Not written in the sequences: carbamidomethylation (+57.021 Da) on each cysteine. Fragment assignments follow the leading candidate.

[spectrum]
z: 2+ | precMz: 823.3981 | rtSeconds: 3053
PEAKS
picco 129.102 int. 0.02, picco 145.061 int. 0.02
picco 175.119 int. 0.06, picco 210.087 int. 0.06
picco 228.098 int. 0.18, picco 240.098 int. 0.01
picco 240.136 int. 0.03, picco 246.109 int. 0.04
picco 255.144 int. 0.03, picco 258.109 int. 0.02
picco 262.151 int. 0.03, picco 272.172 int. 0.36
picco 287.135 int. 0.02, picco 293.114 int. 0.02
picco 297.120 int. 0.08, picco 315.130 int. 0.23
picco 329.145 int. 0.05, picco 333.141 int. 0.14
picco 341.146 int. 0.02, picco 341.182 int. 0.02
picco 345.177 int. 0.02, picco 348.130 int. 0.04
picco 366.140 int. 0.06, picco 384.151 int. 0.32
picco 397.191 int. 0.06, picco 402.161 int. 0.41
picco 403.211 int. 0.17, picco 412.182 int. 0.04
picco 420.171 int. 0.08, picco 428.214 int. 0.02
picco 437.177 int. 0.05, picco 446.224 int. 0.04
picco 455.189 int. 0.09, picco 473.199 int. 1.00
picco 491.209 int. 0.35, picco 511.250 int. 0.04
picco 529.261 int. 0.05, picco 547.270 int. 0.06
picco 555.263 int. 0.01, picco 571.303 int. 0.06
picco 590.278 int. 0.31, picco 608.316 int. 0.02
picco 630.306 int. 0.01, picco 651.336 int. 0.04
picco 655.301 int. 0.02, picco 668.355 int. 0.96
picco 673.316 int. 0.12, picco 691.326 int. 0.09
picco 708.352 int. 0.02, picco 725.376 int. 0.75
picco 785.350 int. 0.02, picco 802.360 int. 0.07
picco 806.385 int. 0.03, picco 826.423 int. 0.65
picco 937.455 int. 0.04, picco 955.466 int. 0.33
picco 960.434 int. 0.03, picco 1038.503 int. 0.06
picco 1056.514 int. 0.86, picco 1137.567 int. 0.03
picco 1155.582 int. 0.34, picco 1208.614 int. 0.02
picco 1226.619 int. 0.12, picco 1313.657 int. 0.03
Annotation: y(1) +R at 175.12 | y(2) +P at 272.17 | y(3) +M at 403.21 | y(5) +PA at 571.30 | y(6) +P at 668.36 | y(7) +G at 725.38 | y(8) +T at 826.42 | y(9) +E at 955.47 | y(10) +T at 1056.51 | y(11) +V at 1155.58 | y(12) +A at 1226.62 | y(13) +S at 1313.66 | b(1) +(+43.01)-T at 145.06 | b(2) +T at 246.11 | b(3) +S at 333.14 | b(4) +S at 420.17 | b(5) +A at 491.21 | b(6) +V at 590.28 | b(7) +T at 691.33 | y(2)-NH3 at 255.14 | y(7)-NH3 at 708.35 | y(9)-H2O at 937.46 | y(10)-H2O at 1038.50 | y(11)-H2O at 1137.57 | y(12)-H2O at 1208.61 | b(2)-H2O at 228.10 | b(3)-H2O at 315.13 | b(4)-H2O at 402.16 | b(5)-H2O at 473.20 | b(7)-H2O at 673.32 | b(8)-H2O at 802.36 | b(10)-H2O at 960.43 | internal SSAV at 345.18 | internal PPAM at 397.19
Candidate: (+43.01)-TTSSAVTETGPPAMPR (secure, 99%)
Formula: C67H112N20O26S
Calculated mass: 1644.7777 Da
Matched intensity: 86%
Bond coverage: 14 of 15
From protein: E3 ubiquitin-protein ligase Arkadia (RNF111, Q6ZNA4)
Position in protein: 461-476
Protein's organism: Homo sapiens
Observed mass: 1644.782 Da

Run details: The sample was sourced from Homo sapiens. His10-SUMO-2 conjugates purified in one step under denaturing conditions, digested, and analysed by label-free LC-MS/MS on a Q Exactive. Proteins were subjected to digestion with trypsin. Ion dissociation was performed by HCD.